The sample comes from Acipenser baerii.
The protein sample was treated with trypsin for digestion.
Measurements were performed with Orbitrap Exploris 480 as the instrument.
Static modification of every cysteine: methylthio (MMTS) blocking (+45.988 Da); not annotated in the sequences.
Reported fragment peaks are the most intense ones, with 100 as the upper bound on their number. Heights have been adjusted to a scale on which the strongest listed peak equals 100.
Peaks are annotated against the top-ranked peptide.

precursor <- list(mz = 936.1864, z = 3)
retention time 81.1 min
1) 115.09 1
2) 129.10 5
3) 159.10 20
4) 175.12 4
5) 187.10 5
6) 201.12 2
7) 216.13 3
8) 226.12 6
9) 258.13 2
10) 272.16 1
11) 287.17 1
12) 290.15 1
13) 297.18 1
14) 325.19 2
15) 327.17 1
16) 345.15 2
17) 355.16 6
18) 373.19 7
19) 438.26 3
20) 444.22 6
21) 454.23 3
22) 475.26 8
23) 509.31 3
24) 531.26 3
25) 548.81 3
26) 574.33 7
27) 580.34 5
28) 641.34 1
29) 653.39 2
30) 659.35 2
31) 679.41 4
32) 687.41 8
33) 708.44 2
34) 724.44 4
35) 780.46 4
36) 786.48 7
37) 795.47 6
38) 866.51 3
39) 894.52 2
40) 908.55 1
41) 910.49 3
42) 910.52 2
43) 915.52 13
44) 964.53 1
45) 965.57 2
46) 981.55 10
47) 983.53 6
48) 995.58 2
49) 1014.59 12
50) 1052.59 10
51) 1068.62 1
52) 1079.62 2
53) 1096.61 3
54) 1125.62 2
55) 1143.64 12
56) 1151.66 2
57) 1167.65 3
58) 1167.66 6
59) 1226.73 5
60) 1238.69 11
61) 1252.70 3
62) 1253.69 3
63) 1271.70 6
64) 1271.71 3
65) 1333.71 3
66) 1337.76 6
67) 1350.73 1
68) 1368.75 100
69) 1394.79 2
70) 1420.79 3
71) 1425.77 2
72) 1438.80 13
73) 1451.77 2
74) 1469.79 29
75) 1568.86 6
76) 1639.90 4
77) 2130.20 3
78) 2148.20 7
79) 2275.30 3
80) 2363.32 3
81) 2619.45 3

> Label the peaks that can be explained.
y1 +R 175.12 | y2 +D 290.15 | y4 +GK 475.26 | y5 +V 574.33 | y6 +L 687.41 | y7 +V 786.48 | y8 +E 915.52 | y9 +V 1014.59 | y10 +E 1143.64 | y11 +Q 1271.70 | y12 +P 1368.75 | y13 +T 1469.79 | y14 +V 1568.86 | y15 +A 1639.90 | y21 2148.20 | y23 +SK 2363.32 | b3 +SVW 373.19 | b4 +A 444.22 | b5 +S 531.26 | b6 +K 659.35 | b10 983.53 | b11 +L 1096.61 | b11++ 548.81 | b12 +A 1167.66 | b13 +A 1238.69 | b14 +V 1337.76 | b15 +T 1438.80 | y10-H2O 1125.62 | y11-H2O 1253.69 | y12-H2O 1350.73 | y13-H2O 1451.77 | y21-H2O 2130.20 | b6-H2O 641.34 | b15-H2O 1420.79 | a11 1068.62 | int. VT 201.12 | int. SK 216.13 | int. PQ 226.12 | int. AVT 272.16 | int. ASK 287.17 | int. PGGL 325.19 | int. TPQ 327.17 | int. WAS 345.15 | int. PQEV 454.23 | int. PGGLLA 509.31

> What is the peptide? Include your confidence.
1. SVWASKPGGLLAAVTPQEVEVLVGKDR | secure, 99%

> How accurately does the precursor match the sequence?
From the calculated m/z, 936.1869, an error of -0.5 ppm follows.

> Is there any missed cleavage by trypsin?
1 altogether: after K25.

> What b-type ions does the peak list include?
b3, b4, b5, b6, b10, b11, b12, b13, b14 and b15.

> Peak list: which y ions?
y1, y2, y4, y5, y6, y7, y8, y9, y10, y11, y12, y13, y14, y15, y21 and y23.